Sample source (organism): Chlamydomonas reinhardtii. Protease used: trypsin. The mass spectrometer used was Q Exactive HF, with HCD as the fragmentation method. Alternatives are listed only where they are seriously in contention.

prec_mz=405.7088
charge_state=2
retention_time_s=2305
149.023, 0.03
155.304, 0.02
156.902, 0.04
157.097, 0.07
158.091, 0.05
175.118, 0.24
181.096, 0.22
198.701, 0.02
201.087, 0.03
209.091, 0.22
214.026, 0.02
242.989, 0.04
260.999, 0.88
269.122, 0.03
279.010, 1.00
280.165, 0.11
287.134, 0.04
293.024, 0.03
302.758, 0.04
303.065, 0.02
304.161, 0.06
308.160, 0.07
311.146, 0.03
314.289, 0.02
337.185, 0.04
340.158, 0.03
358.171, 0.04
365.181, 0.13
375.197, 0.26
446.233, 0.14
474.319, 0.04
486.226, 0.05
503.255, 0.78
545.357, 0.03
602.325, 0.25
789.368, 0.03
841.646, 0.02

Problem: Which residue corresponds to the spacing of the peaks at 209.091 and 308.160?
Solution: Spacing 99.069 -> valine (V), residue mass 99.068.

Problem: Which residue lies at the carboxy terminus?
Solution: That is arginine (R).

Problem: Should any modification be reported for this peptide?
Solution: Yes, record cyclisation to pyroglutamate on the N-terminus.

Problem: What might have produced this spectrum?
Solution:
1. (-17.03)-QPVGAAER: 99%

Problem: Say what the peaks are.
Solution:
503.255 y5
375.197 y3
602.325 y6
175.118 y1
181.096 a2
209.091 b2
446.233 y4
365.181 b4
280.165 a3
157.097 internal VG
308.160 b3
304.161 y2
486.226 y5-NH3
158.091 y1-NH3
287.134 y2-NH3
337.185 a4
358.171 y3-NH3
201.087 internal AE